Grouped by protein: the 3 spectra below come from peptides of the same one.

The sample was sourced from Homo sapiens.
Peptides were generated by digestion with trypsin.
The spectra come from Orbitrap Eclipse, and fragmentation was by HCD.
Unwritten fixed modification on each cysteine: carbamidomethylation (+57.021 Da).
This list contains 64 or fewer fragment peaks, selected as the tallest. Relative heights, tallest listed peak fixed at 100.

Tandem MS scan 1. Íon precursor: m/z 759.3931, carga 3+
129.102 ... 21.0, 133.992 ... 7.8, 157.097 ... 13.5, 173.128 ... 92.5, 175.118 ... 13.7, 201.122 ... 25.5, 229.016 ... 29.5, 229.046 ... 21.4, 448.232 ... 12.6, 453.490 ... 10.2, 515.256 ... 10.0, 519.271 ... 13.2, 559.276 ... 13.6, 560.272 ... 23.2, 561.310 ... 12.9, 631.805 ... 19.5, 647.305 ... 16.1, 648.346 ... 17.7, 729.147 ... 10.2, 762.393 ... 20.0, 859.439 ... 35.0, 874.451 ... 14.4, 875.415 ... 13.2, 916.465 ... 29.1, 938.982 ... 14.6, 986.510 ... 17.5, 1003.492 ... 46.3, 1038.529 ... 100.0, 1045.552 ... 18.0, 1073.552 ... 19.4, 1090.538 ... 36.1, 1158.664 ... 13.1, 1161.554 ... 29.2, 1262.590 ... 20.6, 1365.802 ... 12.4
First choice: SISLTRPGSSSLSSGPNSILCR, probability 99%
Interpreted peaks:
ion	m/z
y20++	1038.529
a2	173.128
y9	1003.492
y10	1090.538
y7	859.439
y8	916.465
b2	201.122
y6	762.393
b11	1073.552
a11	1045.552
y5	648.346
b10	986.510
y1	175.118
y4	561.310
y3	448.232

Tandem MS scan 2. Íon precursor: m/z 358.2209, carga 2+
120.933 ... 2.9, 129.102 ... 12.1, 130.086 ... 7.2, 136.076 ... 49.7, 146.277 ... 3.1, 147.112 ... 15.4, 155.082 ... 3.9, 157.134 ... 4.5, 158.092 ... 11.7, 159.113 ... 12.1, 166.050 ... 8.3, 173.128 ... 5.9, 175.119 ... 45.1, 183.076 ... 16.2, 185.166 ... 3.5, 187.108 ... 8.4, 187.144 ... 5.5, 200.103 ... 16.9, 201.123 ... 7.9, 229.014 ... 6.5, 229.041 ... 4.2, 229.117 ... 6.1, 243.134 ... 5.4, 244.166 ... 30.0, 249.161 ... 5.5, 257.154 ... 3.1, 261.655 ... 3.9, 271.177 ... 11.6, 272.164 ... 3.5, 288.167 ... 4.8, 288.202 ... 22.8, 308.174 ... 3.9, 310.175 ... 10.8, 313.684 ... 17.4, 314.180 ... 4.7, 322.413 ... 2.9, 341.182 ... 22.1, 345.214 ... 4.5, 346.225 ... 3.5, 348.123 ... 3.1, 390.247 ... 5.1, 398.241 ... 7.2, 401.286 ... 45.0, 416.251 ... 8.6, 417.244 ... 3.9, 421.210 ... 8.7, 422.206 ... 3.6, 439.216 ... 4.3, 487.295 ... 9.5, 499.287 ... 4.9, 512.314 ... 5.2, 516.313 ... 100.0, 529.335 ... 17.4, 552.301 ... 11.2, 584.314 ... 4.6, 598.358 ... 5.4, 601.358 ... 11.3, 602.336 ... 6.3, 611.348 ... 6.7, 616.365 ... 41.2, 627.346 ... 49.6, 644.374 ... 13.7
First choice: VSIATPK, probability 99%
Interpreted peaks:
ion	m/z
y6	616.365
y2	244.166
y5	529.335
y1	147.112
a2	159.113
y1-H2O	129.102
y4	416.251
b2	187.108
y1-NH3	130.086
y4-H2O	398.241
y6-H2O	598.358
y3	345.214

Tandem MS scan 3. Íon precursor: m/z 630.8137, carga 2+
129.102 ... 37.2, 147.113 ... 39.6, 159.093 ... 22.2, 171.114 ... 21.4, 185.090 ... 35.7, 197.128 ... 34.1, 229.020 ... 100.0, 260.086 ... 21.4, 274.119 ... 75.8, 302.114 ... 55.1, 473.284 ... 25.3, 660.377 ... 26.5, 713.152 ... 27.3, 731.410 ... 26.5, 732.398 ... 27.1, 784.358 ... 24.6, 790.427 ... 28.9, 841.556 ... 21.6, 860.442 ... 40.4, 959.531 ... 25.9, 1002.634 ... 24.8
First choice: DWVEALNQASK, probability 99%
Interpreted peaks:
ion	m/z
a2	274.119
b2	302.114
y8	860.442
y1	147.113
y1-H2O	129.102
y6	660.377
y7	731.410
y9	959.531
immonium W	159.093

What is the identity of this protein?
Pleckstrin homology domain-containing family A member 2 (PLEKHA2, Q9HB19).

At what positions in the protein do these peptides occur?
VSIATPK (67-73), DWVEALNQASK (103-113), SISLTRPGSSSLSSGPNSILCR (312-333).

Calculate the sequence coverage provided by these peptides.
A total of 40 of 425 residues (9%).